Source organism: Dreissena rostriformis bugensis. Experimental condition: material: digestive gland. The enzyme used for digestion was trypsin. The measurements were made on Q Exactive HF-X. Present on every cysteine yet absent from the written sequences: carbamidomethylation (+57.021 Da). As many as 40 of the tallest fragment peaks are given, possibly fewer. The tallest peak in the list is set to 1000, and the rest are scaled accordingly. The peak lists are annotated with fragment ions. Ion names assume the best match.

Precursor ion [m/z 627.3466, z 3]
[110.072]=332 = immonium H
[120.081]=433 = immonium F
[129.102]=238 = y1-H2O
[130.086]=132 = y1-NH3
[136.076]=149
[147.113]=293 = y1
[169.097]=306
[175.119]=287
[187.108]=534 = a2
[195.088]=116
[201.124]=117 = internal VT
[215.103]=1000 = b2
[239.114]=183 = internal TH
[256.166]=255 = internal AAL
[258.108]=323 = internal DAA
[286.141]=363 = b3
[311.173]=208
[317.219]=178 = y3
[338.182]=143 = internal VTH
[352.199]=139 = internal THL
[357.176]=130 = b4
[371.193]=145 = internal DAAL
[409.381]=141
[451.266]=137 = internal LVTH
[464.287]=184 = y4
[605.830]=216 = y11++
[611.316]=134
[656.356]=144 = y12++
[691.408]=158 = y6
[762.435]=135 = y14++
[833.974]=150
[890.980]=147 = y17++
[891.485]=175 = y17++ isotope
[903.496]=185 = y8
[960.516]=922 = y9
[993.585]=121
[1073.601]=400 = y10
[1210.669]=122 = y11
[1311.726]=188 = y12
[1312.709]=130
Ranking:
1. VDAALVTHLGPDNLFGLK	0.99
Elemental formula: C86H138N22O25; Error: -1.3 ppm; Share of listed intensity explained: 82%; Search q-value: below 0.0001; Neutral mass: 1879.018 Da; Residues whose order the peaks leave open: L5-V6, P11-D12, N13-L14, G16-L17